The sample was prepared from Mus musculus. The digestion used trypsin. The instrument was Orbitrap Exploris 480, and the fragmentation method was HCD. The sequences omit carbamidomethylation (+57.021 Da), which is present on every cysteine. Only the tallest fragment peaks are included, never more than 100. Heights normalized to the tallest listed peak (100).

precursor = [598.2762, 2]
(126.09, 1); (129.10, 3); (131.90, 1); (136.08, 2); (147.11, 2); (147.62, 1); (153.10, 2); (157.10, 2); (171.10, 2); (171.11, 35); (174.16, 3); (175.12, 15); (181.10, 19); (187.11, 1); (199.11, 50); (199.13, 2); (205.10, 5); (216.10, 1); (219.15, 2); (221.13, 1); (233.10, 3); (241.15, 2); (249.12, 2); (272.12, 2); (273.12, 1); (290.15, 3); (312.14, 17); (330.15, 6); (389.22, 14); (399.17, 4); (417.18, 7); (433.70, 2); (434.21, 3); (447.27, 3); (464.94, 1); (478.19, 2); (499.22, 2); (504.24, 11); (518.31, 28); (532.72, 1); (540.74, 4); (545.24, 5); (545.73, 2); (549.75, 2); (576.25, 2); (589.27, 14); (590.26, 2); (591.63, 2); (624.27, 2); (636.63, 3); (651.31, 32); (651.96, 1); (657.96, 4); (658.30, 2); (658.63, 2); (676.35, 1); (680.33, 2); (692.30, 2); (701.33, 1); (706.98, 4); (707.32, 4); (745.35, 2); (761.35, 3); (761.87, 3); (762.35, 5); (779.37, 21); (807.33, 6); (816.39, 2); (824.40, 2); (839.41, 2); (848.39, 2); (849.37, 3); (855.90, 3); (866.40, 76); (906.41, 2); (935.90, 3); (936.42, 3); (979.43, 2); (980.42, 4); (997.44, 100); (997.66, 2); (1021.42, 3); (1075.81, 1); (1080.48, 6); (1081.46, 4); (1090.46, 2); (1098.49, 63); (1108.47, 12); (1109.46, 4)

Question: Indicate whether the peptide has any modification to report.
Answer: No modification to report.

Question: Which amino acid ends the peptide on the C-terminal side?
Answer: R, that is, arginine.

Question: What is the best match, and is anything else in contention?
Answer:
1. PTMSQFDVDR | 99%

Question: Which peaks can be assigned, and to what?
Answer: 175.12 is y(1), 290.15 is y(2), 389.22 is y(3), 504.24 is y(4), 651.31 is y(5), 779.37 is y(6), 866.40 is y(7), 433.70 is y(7)^2, 997.44 is y(8), 499.22 is y(8)^2, 1098.49 is y(9), 549.75 is y(9)^2, 199.11 is b(2), 330.15 is b(3), 417.18 is b(4), 545.24 is b(5), 692.30 is b(6), 807.33 is b(7), 906.41 is b(8), 1021.42 is b(9), 273.12 is y(2)-NH3, 761.35 is y(6)-H2O, 848.39 is y(7)-H2O, 849.37 is y(7)-NH3, 979.43 is y(8)-H2O, 980.42 is y(8)-NH3, 1080.48 is y(9)-H2O, 1081.46 is y(9)-NH3, 540.74 is y(9)-H2O^2, 181.10 is b(2)-H2O, 312.14 is b(3)-H2O, 399.17 is b(4)-H2O, 171.11 is a(2), 589.27 is prec-H2O^2, 205.10 is int(TM-CO), 216.10 is int(SQ), 233.10 is int(TM)